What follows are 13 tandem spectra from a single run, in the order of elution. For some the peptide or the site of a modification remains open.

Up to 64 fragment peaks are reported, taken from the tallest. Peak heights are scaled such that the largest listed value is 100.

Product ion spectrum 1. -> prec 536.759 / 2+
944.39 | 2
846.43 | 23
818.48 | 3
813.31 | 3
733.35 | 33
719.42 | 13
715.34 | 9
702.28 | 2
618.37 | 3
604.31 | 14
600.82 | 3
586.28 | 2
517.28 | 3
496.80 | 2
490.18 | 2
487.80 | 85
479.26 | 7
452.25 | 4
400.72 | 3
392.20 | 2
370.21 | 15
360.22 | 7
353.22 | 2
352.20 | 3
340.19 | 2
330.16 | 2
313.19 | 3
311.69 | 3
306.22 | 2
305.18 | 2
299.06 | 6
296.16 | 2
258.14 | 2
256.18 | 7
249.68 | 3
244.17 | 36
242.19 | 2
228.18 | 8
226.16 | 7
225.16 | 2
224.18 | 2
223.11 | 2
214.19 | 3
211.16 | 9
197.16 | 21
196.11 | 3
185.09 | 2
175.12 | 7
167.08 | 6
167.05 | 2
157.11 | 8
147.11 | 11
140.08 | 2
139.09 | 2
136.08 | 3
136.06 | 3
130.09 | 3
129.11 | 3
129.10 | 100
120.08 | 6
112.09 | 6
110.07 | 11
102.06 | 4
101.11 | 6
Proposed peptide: KIESFGS[Phospho]PK [confident, 99%]
Peak annotations:
y1 +K 147.11
y2 +P 244.17
y6 702.28
b2 +KI 242.19
y1-H2O 129.10
y1-NH3 130.09
y2-H2O 226.16
y3-H3PO4 313.19
y4-H3PO4 370.21
y5-H3PO4 517.28
y6-H3PO4 604.31
y7-H3PO4 733.35
y7-H2O 813.31
y8-H3PO4 846.43
b2-H2O 224.18
b2-NH3 225.16
b3-H2O 353.22
a1 101.11
a2 214.19
internal IES 330.16
immonium E 102.06
immonium F 120.08

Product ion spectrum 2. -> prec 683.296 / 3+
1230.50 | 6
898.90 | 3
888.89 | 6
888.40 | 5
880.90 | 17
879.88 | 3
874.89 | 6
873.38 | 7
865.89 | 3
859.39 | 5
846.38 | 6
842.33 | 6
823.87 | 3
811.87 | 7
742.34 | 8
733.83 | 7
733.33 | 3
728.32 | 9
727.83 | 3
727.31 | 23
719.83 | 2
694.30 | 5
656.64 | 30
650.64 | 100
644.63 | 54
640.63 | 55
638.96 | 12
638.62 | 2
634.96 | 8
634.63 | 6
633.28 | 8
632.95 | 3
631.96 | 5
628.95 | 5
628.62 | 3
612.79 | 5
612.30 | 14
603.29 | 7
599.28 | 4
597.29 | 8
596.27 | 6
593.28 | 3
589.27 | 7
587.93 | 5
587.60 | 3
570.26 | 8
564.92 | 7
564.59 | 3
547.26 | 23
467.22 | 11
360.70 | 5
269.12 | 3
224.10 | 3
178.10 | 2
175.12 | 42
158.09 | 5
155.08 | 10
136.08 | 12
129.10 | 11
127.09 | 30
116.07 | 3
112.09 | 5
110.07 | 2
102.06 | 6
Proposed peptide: GPSS[Phospho]PRRPYQDMEYER [likely, 65%]; or GPS[Phospho]SPRRPYQDMEYER [unlikely, 35%]
Peak annotations (first sequence):
y1 +R 175.12
y3 +YE 467.22
y4 +E 596.27
y5 +M 727.31
y6 +D 842.33
y9 +PYQ 1230.50
b2 +GP 155.08
y1-NH3 158.09
y12-NH3^2+ 811.87
b3-H2O 224.10
b7-H3PO4^2+ 360.70
b11-H3PO4^2+ 612.30
b13-H3PO4^2+ 742.34
b14-H3PO4^2+ 823.87
b15-H3PO4^2+ 888.40
a2 127.09
p-H3PO4^3+ 650.64
immonium E 102.06
immonium R-NH3 112.09
immonium Y 136.08

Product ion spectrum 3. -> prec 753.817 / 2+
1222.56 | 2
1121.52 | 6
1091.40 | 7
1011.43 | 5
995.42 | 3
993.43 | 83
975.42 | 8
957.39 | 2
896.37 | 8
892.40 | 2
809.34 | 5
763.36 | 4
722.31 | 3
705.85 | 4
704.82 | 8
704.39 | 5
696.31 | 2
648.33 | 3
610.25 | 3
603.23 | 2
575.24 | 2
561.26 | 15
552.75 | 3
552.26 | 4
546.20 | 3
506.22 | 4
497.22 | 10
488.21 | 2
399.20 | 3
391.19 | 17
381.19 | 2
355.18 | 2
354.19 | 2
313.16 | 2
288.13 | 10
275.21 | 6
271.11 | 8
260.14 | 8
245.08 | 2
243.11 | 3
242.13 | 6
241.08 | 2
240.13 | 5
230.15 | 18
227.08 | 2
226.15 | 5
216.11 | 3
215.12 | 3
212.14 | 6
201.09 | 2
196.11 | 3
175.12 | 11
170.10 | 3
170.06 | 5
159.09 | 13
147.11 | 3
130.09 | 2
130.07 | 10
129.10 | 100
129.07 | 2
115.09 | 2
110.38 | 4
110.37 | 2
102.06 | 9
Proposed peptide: WTKPSSFS[Phospho]DSER [probable, 95%]
Peak annotations:
y1 +R 175.12
y3 +SE 391.19
y4 +D 506.22
y9 1091.40
y9^2+ 546.20
y10^2+ +K 610.25
b2 +WT 288.13
y4-H2O 488.21
y5-H3PO4 575.24
y6-H3PO4 722.31
y7-H3PO4 809.34
y8-H3PO4 896.37
y9-H3PO4 993.43
y9-H3PO4^2+ 497.22
y10-H3PO4 1121.52
y10-H3PO4^2+ 561.26
b3-NH3 399.20
a2 260.14
p-H3PO4^2+ 704.82
internal TK-H2O 212.14
internal KP 226.15
internal TK 230.15
immonium E 102.06
immonium W 159.09

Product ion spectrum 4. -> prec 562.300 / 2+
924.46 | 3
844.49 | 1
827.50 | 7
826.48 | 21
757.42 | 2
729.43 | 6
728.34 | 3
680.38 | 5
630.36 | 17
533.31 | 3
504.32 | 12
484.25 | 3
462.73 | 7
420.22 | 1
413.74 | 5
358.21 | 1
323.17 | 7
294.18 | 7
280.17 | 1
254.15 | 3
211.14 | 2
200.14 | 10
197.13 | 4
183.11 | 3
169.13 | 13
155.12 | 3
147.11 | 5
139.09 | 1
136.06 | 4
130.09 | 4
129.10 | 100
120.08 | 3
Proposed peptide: AKPVGS[Phospho]PLFK [confident, 99%]
Peak annotations:
y1 +K 147.11
y2 +F 294.18
y4 +PL 504.32
y6 +GS[Phospho] 728.34
y8 +PV 924.46
y8^2+ 462.73
b2 +AK 200.14
y1-H2O 129.10
y1-NH3 130.09
y6-H3PO4 630.36
y7-H3PO4 729.43
y8-H3PO4 826.48
y8-H3PO4^2+ 413.74
b2-NH3 183.11
b3-NH3 280.17
internal PVG 254.15
internal PLF 358.21
immonium F 120.08

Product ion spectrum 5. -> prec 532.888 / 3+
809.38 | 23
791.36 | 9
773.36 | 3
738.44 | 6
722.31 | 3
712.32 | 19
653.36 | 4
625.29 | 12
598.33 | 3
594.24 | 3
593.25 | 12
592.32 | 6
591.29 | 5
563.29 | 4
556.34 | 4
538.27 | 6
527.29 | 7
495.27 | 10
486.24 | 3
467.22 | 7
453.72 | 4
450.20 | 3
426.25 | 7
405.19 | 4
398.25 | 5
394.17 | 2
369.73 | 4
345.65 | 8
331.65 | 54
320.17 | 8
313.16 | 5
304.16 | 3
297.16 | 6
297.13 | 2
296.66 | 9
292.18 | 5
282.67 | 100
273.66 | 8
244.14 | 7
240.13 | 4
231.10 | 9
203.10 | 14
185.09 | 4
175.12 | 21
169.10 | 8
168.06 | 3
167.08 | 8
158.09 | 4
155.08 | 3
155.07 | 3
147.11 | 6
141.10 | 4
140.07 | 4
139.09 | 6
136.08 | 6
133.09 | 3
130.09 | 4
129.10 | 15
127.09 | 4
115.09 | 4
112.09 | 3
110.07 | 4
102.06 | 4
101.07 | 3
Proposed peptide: RSS[Phospho]LS[Phospho]PPSSAYER [probable, 85%]; or RS[Phospho]SLS[Phospho]PPSSAYER [unlikely, 15%]
Peak annotations (first sequence):
y1 +R 175.12
y2 +E 304.16
y3 +Y 467.22
y4 +A 538.27
y5 +S 625.29
y6 +S 712.32
y7 +P 809.38
y7^2+ 405.19
y8^2+ +P 453.72
b2 +RS 244.14
y1-NH3 158.09
y3-NH3 450.20
y7-H2O 791.36
b3-H3PO4 313.16
b4-H3PO4 426.25
b5-H3PO4 593.25
b5-H3PO4^2+ 297.13
b6-H3PO4^2+ 345.65
b7-H3PO4^2+ 394.17
immonium E 102.06
immonium R-NH3 112.09
immonium Y 136.08

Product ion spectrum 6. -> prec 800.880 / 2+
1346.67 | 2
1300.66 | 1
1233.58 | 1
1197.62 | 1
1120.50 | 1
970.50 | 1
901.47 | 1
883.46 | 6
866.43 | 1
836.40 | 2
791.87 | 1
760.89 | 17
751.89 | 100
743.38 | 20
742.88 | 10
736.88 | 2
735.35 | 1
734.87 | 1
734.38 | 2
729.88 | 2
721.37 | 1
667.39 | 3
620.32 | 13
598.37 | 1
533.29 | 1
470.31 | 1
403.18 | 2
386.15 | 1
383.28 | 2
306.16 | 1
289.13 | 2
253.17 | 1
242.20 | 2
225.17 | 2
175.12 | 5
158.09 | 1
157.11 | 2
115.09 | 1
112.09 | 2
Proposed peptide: RILSQS[Phospho]TDSLNMR [confident, 98%]
Peak annotations:
y1 +R 175.12
y2 +M 306.16
y4 +LN 533.29
y5 +S 620.32
y6 +D 735.35
y7 +T 836.40
b3 +RIL 383.28
b4 +S 470.31
b5 +Q 598.37
y1-H2O 157.11
y1-NH3 158.09
y2-NH3 289.13
y3-NH3 403.18
y10-H3PO4 1120.50
y12-H3PO4 1346.67
b2-NH3 253.17
b6-H3PO4 667.39
b8-H3PO4 883.46
b9-H3PO4 970.50
b11-H3PO4 1197.62
a2 242.20
p-H3PO4^2+ 751.89
p-H2O^2+ 791.87
immonium R-NH3 112.09

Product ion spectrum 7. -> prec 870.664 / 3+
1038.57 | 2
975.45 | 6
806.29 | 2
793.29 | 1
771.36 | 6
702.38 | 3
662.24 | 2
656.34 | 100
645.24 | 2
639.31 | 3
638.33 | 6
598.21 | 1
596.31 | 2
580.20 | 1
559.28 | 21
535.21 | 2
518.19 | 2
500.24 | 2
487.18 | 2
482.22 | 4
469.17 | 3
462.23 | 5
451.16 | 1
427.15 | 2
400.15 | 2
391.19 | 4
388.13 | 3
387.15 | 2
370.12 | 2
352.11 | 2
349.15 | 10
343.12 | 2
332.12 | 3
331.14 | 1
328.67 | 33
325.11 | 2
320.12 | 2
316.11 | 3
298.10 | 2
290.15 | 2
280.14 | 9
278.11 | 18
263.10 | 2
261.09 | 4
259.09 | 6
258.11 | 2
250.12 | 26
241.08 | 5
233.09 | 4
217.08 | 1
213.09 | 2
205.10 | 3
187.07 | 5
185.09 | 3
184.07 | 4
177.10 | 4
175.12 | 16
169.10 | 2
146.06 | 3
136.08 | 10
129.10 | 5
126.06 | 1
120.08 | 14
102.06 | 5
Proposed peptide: NYAGEEEEEGSGSS[Phospho]EGFDPPATDR [possible, 45%]; or NYAGEEEEEGSGS[Phospho]SEGFDPPATDR [unlikely, 35%]; or NYAGEEEEEGS[Phospho]GSSEGFDPPATDR [unlikely, 20%]
Peak annotations (first sequence):
y1 +R 175.12
y2 +D 290.15
y3 +T 391.19
y4 +A 462.23
y5 +P 559.28
y5^2+ 280.14
y6 +P 656.34
y6^2+ 328.67
y7 +D 771.36
y9 +GF 975.45
b2 +NY 278.11
b3 +A 349.15
b5 +GE 535.21
b7 +EE 793.29
y6-H2O 638.33
y6-NH3 639.31
b2-NH3 261.09
b3-H2O 331.14
b3-NH3 332.12
b5-NH3 518.19
a2 250.12
internal PA 169.10
internal GF-CO 177.10
internal DP-CO 185.09
internal GE 187.07
internal GF 205.10
internal DP 213.09
internal TD 217.08
internal EE-H2O 241.08
internal AGE 258.11
internal EE 259.09
internal FD 263.10
internal GEE-H2O 298.10
internal GEE 316.11
internal GFD 320.12
internal EEE-H2O 370.12
internal AGEE 387.15
internal EEE 388.13
internal PPATD 482.22
immonium E 102.06
immonium F 120.08
immonium Y 136.08

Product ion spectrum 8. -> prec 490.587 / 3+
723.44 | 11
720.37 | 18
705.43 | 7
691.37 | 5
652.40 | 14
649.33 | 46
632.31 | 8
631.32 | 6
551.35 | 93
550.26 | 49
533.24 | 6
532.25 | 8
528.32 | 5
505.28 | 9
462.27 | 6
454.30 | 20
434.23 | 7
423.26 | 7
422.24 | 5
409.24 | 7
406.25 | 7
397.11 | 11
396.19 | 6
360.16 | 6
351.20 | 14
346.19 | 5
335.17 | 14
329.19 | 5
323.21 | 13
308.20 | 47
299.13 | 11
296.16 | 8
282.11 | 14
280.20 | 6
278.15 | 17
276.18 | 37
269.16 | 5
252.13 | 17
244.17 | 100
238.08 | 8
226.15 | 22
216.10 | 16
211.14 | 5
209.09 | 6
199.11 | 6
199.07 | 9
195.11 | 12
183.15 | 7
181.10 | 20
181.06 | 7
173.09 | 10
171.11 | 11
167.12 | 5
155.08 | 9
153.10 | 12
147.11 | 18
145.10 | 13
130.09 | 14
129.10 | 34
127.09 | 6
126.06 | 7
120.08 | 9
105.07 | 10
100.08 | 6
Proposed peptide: SQT[Phospho]PPGVATPPIPK [confident, 98%]
Peak annotations:
y1 +K 147.11
y2 +P 244.17
y4 +PI 454.30
y5 +P 551.35
y5^2+ 276.18
y6 +T 652.40
y7 +A 723.44
b2 +SQ 216.10
b3 +T[Phospho] 397.11
y1-H2O 129.10
y1-NH3 130.09
y2-H2O 226.15
y7-H2O 705.43
b2-NH3 199.07
b3-H3PO4 299.13
b4-H3PO4 396.19
b6-H3PO4 550.26
b7-H3PO4 649.33
b8-H3PO4 720.37
internal PG-CO 127.09
internal AT-CO 145.10
internal PG 155.08
internal PP-CO 167.12
internal VA 171.11
internal AT 173.09
internal TP-H2O 181.10
internal PI-CO 183.15
internal PP 195.11
internal TP 199.11
internal PI 211.14
internal PPG 252.13
internal TPP-H2O 278.15
internal TPP 296.16
internal PPI 308.20
internal PPGV 351.20
internal TPPI 409.24
internal PPGVA 422.24

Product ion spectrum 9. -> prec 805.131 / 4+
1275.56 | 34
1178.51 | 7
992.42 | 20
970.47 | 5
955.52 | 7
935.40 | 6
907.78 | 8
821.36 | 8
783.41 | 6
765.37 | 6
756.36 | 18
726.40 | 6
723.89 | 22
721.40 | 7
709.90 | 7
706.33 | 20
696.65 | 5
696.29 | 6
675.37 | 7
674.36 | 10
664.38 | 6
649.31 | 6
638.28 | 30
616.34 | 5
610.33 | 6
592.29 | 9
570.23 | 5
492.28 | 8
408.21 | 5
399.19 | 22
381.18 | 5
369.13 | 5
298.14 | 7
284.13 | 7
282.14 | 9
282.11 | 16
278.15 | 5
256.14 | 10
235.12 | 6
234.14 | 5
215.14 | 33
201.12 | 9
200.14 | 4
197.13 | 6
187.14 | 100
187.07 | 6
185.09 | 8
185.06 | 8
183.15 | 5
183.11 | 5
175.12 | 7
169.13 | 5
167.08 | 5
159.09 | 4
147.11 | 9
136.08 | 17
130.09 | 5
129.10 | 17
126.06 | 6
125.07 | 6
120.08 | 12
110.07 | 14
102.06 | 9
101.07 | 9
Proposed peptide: TLSDPPS[Phospho]PLPHGPPNKGAVPWGNDGGPSSSSK [likely, 65%]; or TLS[Phospho]DPPSPLPHGPPNKGAVPWGNDGGPSSSSK [unlikely, 20%]
Peak annotations (first sequence):
y1 +K 147.11
y2 +S 234.14
y4 +SS 408.21
y6 +PS 592.29
y7 +G 649.31
y8 +G 706.33
y9 +D 821.36
y10 +N 935.40
y11 +G 992.42
y12 +W 1178.51
y13 +P 1275.56
y13^2+ 638.28
b2 +TL 215.14
y1-H2O 129.10
y1-NH3 130.09
b2-H2O 197.13
b4-H2O 399.19
a2 187.14
internal PS-H2O 167.08
internal LS-H2O 183.11
internal PS 185.09
internal LS 201.12
internal PH 235.12
internal PWGND 570.23
immonium H 110.07
immonium W 159.09

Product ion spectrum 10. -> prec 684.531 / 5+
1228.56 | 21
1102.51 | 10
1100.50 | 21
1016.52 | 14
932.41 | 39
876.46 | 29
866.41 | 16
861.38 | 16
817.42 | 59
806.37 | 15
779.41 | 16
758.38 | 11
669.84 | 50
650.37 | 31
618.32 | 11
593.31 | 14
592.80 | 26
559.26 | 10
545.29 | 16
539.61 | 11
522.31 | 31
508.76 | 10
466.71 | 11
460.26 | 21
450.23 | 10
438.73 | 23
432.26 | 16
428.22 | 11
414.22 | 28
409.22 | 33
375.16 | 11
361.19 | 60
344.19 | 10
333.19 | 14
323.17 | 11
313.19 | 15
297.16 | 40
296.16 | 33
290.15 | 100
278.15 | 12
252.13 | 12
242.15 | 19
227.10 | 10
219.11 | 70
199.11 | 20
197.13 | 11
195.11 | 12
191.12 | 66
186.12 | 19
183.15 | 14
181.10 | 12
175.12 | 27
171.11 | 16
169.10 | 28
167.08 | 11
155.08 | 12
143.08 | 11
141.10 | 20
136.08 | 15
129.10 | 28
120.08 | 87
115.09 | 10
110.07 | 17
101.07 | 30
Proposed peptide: AFAAVPTSHPPEDAPAQPPTPGPAAS[Phospho]PEQLSFR [probable, 90%]
Peak annotations:
y1 +R 175.12
y3 +SF 409.22
y4 +L 522.31
y5 +Q 650.37
y6 +E 779.41
y7 +P 876.46
y7^2+ 438.73
y16^2+ 866.41
b2 +AF 219.11
b3 +A 290.15
b4 +A 361.19
b5 +V 460.26
y9-H3PO4 1016.52
y9-H3PO4^2+ 508.76
y11-H3PO4^2+ 592.80
y13-H3PO4^2+ 669.84
y16-H3PO4^2+ 817.42
a2 191.12
a4 333.19
a5 432.26
internal AA-CO 115.09
internal AP-CO 141.10
internal AA 143.08
internal PG 155.08
internal AP 169.10
internal AV 171.11
internal PT-H2O 181.10
internal PP 195.11
internal VP 197.13
internal PT 199.11
internal PE 227.10
internal QL 242.15
internal PGP 252.13
internal PPT-H2O 278.15
internal PPT 296.16
internal PAQ 297.16
internal QPP 323.17
immonium Q 101.07
immonium H 110.07
immonium F 120.08

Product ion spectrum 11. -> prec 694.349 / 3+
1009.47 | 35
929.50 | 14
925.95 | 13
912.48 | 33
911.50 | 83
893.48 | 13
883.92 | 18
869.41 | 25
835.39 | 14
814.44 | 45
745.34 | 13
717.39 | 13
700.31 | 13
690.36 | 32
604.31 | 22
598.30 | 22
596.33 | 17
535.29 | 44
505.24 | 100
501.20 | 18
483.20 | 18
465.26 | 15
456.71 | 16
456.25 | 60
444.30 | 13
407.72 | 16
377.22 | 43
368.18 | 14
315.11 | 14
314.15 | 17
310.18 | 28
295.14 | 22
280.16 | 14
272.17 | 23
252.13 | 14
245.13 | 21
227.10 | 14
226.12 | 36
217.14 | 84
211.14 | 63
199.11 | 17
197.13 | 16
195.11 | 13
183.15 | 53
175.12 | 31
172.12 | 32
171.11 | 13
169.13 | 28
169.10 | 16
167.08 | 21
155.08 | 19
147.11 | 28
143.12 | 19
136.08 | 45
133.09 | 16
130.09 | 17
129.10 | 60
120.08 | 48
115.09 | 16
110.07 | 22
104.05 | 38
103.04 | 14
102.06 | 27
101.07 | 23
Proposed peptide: MLSVC[Carbamidomethyl]TAPLVPPLS[Phospho]PQYK [probable, 90%]
Peak annotations:
y1 +K 147.11
y2 +Y 310.18
y4 +PQ 535.29
y7^2+ +PLS[Phospho] 456.71
y8 +P 1009.47
y8^2+ 505.24
b2 +ML 245.13
y1-H2O 129.10
y1-NH3 130.09
y5-H3PO4 604.31
y6-H3PO4 717.39
y7-H3PO4 814.44
y7-H3PO4^2+ 407.72
y8-H3PO4 911.50
y8-H3PO4^2+ 456.25
b3-H2O 314.15
b7-H2O 745.34
a2 217.14
internal AP 169.10
internal VP-CO 169.13
internal PL-CO 183.15
internal PP 195.11
internal VP 197.13
internal PL 211.14
internal PQ 226.12
internal PPLS[Phospho]PQ 700.31
immonium Q 101.07
immonium M 104.05
immonium Y 136.08

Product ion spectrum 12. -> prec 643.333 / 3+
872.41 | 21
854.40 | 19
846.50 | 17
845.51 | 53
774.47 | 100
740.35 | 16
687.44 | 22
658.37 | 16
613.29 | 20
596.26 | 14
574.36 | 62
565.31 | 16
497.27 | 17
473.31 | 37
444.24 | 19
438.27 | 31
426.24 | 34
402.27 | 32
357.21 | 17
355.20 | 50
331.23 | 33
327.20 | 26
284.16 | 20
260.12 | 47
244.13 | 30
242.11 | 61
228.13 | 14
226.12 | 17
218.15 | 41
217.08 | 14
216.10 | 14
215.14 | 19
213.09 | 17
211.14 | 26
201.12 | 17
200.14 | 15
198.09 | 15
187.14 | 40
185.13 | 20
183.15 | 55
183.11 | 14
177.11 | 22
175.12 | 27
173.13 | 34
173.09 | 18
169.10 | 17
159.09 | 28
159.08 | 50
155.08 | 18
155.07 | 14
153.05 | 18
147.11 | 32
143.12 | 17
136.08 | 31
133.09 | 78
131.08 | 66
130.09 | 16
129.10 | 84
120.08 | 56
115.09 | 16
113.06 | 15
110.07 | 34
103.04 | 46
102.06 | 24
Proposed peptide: SATLSGS[Phospho]ATNLASLTAALAK [possible, 40%]; or SATLSGSAT[Phospho]NLASLTAALAK [unlikely, 30%]; or SATLS[Phospho]GSATNLASLTAALAK [unlikely, 15%]
Peak annotations (first sequence):
y1 +K 147.11
y2 +A 218.15
y3 +L 331.23
y4 +A 402.27
y5 +A 473.31
y6 +T 574.36
y7 +L 687.44
y8 +S 774.47
y9 +A 845.51
b2 +SA 159.08
b3 +T 260.12
y1-H2O 129.10
y1-NH3 130.09
y2-H2O 200.14
y2-NH3 201.12
b3-H2O 242.11
b4-H2O 355.20
b10-H3PO4 872.41
a2 131.08
internal TAA-H2O 226.12
internal TAA 244.13
internal AALA 327.20
internal LTAA 357.21

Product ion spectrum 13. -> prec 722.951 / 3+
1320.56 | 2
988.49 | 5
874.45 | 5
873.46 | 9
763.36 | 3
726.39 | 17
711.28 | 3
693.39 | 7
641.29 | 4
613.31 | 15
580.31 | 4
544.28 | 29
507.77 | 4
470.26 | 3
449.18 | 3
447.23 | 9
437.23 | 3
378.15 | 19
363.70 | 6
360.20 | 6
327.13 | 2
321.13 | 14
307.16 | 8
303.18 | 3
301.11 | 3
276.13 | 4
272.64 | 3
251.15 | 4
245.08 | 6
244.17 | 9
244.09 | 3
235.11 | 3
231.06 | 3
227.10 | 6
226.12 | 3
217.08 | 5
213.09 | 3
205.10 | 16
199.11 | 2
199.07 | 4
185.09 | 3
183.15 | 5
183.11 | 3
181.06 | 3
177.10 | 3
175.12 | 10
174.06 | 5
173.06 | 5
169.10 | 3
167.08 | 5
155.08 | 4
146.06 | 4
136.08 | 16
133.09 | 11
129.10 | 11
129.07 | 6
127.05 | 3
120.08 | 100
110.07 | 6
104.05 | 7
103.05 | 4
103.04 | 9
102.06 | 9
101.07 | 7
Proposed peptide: [Acetyl]-MFGAGDEDDTDFLS[Phospho]PSGGAR [confident, 99%]
Peak annotations:
y1 +R 175.12
y3 +GA 303.18
y4 +G 360.20
y5 +S 447.23
y6 +P 544.28
y6^2+ 272.64
y7 +S[Phospho] 711.28
b1 +[Acetyl]-M 174.06
b2 +F 321.13
b3 +G 378.15
b4 +A 449.18
y7-H3PO4 613.31
y7-H3PO4^2+ 307.16
y8-H3PO4 726.39
y8-H3PO4^2+ 363.70
y9-H3PO4 873.46
y9-H3PO4^2+ 437.23
y10-H3PO4 988.49
a1 146.06
internal GA-CO 101.07
internal GA 129.07
internal PS-H2O 167.08
internal GD 173.06
internal FG-CO 177.10
internal PS 185.09
internal DT-H2O 199.07
internal FG 205.10
internal DT 217.08
internal DD 231.06
internal AGD 244.09
internal DE 245.08
internal FGA 276.13
internal GAGD 301.11
immonium E 102.06
immonium M 104.05
immonium F 120.08

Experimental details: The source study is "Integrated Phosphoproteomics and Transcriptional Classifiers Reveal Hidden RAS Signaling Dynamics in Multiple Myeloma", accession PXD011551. The sample is from Homo sapiens. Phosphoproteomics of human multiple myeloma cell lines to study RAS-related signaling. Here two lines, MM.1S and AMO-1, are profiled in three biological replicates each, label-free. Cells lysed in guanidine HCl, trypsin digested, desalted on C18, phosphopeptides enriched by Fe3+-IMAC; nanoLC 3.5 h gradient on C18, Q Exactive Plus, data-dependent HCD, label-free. Recorded for this sample: health: multiple myeloma; strain: AMO-1; extract: phosphopeptide enrichment (Fe3+-IMAC). The proteins had been digested by trypsin. These are HCD spectra acquired on Q Exactive Plus.